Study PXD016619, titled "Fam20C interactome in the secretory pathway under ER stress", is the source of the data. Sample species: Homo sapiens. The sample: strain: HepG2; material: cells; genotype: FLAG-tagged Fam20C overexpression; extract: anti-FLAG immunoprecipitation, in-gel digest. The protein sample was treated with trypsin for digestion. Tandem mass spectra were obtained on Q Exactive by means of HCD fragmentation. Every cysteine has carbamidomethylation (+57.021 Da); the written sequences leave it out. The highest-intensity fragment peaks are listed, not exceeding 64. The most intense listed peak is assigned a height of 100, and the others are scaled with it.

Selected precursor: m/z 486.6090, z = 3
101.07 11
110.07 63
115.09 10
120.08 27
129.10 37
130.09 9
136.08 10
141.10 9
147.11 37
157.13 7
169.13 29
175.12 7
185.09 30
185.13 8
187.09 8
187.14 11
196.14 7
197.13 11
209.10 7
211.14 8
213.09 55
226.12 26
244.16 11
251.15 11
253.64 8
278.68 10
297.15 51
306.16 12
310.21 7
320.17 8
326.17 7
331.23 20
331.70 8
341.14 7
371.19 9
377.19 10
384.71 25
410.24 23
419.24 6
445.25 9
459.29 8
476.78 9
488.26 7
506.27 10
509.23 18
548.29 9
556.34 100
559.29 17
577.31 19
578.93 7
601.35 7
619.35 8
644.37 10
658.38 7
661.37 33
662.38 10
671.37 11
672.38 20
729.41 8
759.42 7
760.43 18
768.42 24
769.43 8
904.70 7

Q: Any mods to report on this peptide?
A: No, none to report.

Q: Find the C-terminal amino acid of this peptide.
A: Lysine, K.

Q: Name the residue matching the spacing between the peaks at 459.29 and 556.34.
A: The spacing comes out at 97.05. That corresponds to proline (P), residue mass 97.05.

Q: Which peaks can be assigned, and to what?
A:
101.07 → imm(Q)
110.07 → imm(H)
129.10 → y1-H2O
130.09 → y1-NH3
141.10 → a2
147.11 → y1
278.68 → y5^2+
297.15 → internal-PQA
306.16 → internal-PAH
326.17 → internal-LPD
331.23 → y3
341.14 → internal-DPQ
377.19 → b4
384.71 → y7^2+
410.24 → internal-PQAL
419.24 → internal-PAHL
459.29 → y4
506.27 → internal-PAHLS
509.23 → internal-PDPQA
556.34 → y5
559.29 → b6-H2O
577.31 → b6
671.37 → y6
672.38 → b7-H2O
768.42 → y7
769.43 → b8-H2O

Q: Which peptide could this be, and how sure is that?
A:
1. APAHLSLPDPQALK (prob. 0.99)

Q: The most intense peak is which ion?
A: The signal at m/z 556.34 corresponds to y5, namely the last 5 residues (PQALK), charge 1+.

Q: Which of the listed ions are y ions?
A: y1, y3, y4, y5, y6 and y7.